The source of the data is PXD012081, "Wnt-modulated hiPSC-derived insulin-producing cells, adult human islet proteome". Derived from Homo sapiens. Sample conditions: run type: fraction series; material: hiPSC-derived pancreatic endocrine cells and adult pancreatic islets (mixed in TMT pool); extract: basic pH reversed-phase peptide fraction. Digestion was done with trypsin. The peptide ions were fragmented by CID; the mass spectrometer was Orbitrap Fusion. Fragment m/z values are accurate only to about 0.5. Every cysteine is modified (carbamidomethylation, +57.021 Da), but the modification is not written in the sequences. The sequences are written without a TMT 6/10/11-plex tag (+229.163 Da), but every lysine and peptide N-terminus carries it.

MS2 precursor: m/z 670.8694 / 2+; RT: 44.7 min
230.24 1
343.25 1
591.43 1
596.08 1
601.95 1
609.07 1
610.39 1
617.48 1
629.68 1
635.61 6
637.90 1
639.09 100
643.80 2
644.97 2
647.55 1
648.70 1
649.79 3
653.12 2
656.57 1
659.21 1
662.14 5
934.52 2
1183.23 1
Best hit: LMM[Oxidation]EQSK
Reliability: 55%
Competing matches: LM[Oxidation]MEQSK, probability 35%
Organism: Homo sapiens
Neutral mass: 1339.724 Da
Peak annotations, assuming the first:
ion	m/z
precursor-H2O++	662.14